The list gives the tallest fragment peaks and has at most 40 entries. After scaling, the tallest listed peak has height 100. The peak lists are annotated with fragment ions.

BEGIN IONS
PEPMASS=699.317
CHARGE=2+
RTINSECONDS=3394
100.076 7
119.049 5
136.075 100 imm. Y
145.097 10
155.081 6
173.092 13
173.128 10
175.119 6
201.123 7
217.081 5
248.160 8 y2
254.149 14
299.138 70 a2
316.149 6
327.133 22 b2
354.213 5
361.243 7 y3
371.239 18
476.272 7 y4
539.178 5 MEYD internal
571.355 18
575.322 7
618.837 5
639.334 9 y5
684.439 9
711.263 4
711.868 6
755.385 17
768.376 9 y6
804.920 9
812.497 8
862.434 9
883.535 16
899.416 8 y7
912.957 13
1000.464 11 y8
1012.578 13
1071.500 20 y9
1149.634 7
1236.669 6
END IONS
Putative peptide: YYATMEYDITK (confidence 0.99)
Elemental formula: C64H92N12O21S | Calculated mass: 1396.6221 Da | Matched intensity: 51% | Organism: Segatella baroniae | Observed mass: 1396.619 Da | Order not shown by the fragments: T10-K11
Probable second peptide in the scan: ATVTDVSGESHEAQISLPVR, 3+, precursor 699.36. Ions: b2 173.092, y1 175.119, y3 371.239, y5 571.355, y6 684.439, y7 812.497, y8 883.535, y9 1012.578, y10 1149.634, y11 1236.669

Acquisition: Derived from Segatella baroniae B14. Sample details: strain: B14; material: cells; medium: M2-B. Proteins were proteolysed with trypsin. The instrument in this experiment was Q Exactive HF; ions were fragmented by HCD.